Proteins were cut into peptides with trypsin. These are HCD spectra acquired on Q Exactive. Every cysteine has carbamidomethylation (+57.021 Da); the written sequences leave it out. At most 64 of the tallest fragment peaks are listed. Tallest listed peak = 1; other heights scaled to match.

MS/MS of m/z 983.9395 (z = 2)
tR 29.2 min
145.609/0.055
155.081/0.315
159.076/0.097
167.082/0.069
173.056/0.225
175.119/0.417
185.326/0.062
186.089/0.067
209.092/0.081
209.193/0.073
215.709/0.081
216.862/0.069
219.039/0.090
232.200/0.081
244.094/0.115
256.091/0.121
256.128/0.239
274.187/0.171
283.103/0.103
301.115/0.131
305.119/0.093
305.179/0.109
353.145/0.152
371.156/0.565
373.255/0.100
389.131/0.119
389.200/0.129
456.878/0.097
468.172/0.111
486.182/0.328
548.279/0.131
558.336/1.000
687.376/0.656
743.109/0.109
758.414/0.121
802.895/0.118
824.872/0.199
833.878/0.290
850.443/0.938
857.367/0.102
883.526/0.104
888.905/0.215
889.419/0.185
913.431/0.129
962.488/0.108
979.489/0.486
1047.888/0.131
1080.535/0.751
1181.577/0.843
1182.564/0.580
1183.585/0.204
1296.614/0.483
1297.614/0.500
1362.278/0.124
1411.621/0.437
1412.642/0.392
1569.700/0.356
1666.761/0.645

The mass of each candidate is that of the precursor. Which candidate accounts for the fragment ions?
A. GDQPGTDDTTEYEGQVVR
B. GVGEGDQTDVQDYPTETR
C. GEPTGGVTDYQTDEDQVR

The answer is A, GDQPGTDDTTEYEGQVVR. Matched b and y ions: 16 for A, 1 for B and 2 for C.

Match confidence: 99%
Fragment matches: 155.08 -> int(PG) | 159.08 -> int(GT) | 173.06 -> b2 | 175.12 -> y1 | 186.09 -> int(GQ) | 244.09 -> int(DQ) | 256.13 -> int(PGT) | 274.19 -> y2 | 283.10 -> b3-18 | 301.12 -> b3 | 371.16 -> int(PGTD) | 373.26 -> y3 | 389.13 -> int(GTDD) | 486.18 -> int(PGTDD) | 558.34 -> y5 | 687.38 -> y6 | 824.87 -> y15-18^2+ | 833.88 -> y15^2+ | 850.44 -> y7 | 888.91 -> y16-18^2+ | 979.49 -> y8 | 1080.54 -> y9 | 1181.58 -> y10 | 1296.61 -> y11 | 1297.61 -> y11 M+1 | 1411.62 -> y12 | 1569.70 -> y14 | 1666.76 -> y15